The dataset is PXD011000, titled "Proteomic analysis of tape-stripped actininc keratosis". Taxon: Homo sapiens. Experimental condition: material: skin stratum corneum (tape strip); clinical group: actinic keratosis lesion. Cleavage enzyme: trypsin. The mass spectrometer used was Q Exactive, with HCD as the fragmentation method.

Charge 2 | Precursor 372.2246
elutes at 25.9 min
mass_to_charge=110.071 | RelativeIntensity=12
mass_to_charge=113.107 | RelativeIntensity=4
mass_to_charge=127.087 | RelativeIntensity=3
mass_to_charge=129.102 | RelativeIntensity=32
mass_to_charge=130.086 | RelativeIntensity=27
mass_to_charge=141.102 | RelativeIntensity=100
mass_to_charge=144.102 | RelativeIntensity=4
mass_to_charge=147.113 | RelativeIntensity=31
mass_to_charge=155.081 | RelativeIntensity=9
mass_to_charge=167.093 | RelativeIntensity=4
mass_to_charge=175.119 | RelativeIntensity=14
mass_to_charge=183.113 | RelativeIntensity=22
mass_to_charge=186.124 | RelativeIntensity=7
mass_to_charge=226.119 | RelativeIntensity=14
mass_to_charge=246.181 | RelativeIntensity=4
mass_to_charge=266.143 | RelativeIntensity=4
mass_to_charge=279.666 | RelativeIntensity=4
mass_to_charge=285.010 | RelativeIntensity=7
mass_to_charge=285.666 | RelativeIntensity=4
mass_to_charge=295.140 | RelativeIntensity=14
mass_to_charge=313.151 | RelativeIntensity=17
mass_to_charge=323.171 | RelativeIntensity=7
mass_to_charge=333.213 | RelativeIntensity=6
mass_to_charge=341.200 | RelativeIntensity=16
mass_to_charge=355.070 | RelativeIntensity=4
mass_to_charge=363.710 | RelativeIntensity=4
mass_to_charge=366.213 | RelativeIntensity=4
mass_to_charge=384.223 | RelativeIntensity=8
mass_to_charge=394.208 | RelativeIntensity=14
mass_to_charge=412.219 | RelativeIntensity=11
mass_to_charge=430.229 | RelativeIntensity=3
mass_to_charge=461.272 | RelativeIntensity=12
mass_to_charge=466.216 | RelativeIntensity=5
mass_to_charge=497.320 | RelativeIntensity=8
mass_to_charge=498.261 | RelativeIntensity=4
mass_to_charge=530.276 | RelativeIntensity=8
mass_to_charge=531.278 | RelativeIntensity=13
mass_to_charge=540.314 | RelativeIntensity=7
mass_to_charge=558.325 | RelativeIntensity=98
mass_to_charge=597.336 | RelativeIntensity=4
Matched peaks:
mz,ion
558.325,y6
129.102,y1-H2O
147.113,y1
130.086,y1-NH3
313.151,int. PGAS
394.208,b4-NH3
226.119,int. PGA
461.272,y5
412.219,int. PGASV
323.171,b3-NH3
540.314,y6-H2O
186.124,b1
333.213,y3
246.181,y2
279.666,y6++
597.336,b6
363.710,prec-NH3++
Leading candidate: [Carbamidomethyl]-KPGASVK
How sure: fairly high
Other candidates: nothing close
Chemical formula: C32H58N10O10
Calculated mass: 742.4337 Da
Backbone bonds with an ion: 5 of 6
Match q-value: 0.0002
Order not fixed by the main ion series: G3-A4